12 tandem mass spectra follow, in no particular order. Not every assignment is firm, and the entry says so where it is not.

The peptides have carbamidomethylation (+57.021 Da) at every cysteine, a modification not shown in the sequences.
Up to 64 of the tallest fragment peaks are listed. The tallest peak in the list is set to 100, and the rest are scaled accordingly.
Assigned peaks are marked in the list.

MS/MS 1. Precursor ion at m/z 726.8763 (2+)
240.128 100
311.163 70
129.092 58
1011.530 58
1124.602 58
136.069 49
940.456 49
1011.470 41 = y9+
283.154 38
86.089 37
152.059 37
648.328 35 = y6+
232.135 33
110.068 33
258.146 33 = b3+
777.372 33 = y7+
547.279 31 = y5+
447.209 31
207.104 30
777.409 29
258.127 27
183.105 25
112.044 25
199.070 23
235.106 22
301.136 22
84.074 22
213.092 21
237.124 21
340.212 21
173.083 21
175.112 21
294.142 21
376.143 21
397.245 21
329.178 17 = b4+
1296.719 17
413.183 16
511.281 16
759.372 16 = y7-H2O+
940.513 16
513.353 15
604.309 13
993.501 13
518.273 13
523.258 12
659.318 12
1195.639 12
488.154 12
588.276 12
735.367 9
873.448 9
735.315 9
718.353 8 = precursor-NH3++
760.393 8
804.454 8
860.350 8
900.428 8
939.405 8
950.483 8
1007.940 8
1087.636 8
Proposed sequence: GVTAIAYETVSEGR (very likely, 90%)

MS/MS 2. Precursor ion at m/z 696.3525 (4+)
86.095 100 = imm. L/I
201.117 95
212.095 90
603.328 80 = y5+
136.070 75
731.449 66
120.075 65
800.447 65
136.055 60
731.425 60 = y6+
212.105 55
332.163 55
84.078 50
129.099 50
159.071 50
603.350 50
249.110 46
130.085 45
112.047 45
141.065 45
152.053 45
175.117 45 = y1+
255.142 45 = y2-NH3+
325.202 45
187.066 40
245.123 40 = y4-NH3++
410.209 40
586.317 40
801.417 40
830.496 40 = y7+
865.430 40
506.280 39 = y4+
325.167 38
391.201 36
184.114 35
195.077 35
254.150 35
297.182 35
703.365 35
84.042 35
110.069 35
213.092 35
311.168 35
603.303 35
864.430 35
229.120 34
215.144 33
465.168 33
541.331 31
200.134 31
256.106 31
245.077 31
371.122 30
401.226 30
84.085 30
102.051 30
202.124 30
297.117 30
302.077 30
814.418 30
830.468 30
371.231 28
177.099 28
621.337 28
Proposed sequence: GEEANRVQGFEAGTDDYIVKPFSPR (toss-up, 60%)

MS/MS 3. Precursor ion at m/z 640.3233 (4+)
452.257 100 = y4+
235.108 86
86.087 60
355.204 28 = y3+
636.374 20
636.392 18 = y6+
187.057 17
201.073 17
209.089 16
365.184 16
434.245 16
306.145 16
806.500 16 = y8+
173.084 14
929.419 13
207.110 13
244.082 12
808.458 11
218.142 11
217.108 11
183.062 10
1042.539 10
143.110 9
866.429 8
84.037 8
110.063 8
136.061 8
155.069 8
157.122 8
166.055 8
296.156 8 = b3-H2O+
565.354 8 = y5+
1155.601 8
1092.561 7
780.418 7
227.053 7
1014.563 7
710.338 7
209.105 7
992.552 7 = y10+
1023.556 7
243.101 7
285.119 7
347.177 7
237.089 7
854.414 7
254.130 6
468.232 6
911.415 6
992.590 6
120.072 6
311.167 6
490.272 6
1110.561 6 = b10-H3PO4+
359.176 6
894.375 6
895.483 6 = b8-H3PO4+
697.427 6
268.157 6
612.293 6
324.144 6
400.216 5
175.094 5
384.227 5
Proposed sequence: EAILNRES[Phospho]QSSTGIGEGIAIPHAK (long shot, 30%); else EAILNRESQSS[Phospho]TGIGEGIAIPHAK (long shot, 25%); else EAILNRESQS[Phospho]STGIGEGIAIPHAK (long shot, 20%); else EAILNRESQSST[Phospho]GIGEGIAIPHAK (long shot, 15%)
The peaks do not settle the modification site.

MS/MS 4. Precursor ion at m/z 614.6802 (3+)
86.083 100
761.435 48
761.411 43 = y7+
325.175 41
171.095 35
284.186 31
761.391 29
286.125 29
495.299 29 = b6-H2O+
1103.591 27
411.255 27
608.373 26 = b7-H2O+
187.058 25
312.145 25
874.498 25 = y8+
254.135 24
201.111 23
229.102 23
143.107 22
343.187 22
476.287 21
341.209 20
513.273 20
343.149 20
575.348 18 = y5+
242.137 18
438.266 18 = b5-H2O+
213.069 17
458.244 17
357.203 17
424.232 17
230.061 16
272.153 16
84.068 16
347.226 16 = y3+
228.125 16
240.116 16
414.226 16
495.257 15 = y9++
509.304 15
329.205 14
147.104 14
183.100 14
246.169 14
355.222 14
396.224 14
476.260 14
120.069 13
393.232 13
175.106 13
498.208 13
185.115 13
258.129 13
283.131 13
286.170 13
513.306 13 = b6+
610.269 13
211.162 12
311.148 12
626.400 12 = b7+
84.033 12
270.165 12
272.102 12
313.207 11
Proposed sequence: VATAIGLLGGDIGEVETVK (very likely, 90%)

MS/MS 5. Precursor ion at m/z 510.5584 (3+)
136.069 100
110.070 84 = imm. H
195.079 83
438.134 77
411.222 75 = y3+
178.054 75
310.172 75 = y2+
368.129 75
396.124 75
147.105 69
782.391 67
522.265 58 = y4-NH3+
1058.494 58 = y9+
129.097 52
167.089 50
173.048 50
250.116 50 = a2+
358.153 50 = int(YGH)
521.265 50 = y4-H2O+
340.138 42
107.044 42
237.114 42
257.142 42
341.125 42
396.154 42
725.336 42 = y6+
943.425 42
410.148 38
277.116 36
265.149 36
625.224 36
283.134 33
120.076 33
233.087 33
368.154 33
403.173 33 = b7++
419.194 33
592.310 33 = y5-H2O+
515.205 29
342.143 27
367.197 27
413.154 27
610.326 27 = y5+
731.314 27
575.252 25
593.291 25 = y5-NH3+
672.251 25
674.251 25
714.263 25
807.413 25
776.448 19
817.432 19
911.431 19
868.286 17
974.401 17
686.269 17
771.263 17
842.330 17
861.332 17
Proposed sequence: NYGHFEGDAQTYK (very likely, 90%)

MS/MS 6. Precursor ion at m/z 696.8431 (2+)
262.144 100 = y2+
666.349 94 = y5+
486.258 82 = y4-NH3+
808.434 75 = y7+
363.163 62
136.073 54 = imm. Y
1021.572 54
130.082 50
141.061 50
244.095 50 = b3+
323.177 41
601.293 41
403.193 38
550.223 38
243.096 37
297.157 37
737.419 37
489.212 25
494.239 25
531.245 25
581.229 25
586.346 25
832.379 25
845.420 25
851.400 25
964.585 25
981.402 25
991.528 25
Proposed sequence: ADGQGGVAAYQIDK (very likely, 90%)

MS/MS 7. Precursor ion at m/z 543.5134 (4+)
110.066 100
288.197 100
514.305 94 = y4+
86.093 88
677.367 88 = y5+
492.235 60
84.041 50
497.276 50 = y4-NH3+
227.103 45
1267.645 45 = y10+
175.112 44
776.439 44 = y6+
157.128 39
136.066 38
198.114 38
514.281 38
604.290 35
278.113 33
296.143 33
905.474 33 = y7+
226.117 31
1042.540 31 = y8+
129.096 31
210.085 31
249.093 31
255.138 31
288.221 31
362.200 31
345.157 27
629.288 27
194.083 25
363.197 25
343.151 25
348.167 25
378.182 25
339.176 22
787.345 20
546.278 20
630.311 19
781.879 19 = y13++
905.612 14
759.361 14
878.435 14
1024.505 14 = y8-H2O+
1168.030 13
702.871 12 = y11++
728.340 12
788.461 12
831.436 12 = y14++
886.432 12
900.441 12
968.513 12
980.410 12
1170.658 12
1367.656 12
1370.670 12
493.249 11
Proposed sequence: LAT[Phospho]SGVSAHPQHEVYPEIR (toss-up, 45%); else LATS[Phospho]GVSAHPQHEVYPEIR (long shot, 30%); else LATSGVS[Phospho]AHPQHEVYPEIR (long shot, 10%)
The peaks do not settle the modification site.

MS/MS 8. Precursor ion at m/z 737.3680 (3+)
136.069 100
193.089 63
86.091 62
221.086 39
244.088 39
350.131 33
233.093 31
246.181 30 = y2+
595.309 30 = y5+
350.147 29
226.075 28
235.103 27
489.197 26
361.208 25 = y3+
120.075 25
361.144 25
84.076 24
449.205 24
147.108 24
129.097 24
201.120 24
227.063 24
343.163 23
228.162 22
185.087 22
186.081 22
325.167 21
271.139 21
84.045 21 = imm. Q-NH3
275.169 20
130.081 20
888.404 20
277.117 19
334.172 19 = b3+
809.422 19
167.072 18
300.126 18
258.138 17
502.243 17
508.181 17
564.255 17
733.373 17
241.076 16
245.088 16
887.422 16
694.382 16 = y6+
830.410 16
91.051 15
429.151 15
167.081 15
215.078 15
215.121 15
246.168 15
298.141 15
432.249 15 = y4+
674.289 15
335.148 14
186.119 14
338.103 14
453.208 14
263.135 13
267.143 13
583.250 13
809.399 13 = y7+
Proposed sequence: GYLANVNGQQDIQDVYADVK (very likely, 90%)

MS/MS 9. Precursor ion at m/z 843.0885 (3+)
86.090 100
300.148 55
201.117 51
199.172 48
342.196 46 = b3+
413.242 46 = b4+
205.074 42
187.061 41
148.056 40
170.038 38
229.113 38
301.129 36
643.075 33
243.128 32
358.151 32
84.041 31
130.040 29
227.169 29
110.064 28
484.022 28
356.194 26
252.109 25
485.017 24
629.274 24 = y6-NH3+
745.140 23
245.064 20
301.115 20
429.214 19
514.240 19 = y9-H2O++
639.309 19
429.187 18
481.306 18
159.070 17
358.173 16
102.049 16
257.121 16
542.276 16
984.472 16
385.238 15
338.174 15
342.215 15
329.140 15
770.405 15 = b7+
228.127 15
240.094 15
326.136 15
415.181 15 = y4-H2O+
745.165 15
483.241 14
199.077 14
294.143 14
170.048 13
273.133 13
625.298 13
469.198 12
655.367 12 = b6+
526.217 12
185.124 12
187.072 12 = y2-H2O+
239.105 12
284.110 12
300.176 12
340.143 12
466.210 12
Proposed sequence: LIDALEDLEDVQQVYHNVDLGE (toss-up, 60%)

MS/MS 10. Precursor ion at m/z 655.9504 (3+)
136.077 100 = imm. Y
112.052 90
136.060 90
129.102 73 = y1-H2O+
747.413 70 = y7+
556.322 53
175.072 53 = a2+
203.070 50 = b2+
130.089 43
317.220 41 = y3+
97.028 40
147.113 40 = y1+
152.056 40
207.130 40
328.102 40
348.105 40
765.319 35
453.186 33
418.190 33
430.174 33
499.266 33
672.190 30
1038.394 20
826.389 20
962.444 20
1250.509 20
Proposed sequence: SDSDAGSYADSYSSQQGIK (toss-up, 60%)

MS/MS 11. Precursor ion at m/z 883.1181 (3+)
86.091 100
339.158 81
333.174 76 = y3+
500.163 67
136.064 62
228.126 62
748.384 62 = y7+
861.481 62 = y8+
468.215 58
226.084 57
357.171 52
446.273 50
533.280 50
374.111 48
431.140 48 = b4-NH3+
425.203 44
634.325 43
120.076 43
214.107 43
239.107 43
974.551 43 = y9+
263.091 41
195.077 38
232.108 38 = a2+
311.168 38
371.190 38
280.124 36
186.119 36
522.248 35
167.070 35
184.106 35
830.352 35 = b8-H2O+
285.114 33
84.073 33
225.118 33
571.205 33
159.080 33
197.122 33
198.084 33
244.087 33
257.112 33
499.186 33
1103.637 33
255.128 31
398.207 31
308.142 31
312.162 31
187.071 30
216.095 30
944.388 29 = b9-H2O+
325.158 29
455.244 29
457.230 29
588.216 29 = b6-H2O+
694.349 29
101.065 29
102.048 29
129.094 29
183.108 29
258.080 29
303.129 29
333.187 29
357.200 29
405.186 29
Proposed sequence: QMMGSALENVQQLNEIINTSIGEK (toss-up, 60%)

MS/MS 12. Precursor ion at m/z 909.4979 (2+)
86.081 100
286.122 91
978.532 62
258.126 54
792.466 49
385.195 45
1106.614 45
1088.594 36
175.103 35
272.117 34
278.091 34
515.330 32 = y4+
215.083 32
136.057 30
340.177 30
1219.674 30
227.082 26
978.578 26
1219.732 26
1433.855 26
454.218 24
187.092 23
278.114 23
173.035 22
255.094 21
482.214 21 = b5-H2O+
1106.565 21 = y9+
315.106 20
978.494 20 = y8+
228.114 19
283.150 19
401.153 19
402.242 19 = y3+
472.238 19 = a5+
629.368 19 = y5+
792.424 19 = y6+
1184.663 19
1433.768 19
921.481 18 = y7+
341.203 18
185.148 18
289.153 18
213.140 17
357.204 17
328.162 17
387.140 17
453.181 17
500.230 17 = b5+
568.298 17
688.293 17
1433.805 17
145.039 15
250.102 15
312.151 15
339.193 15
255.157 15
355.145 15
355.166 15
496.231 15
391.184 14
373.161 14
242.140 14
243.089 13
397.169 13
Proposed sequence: DGLVDVLQGEYNLLNR (very likely, 90%)

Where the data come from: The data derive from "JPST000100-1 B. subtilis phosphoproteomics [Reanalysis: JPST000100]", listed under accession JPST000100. The sample was taken from Bacillus subtilis. Proteins were proteolysed with trypsin. The measurements were made on TripleTOF 5600.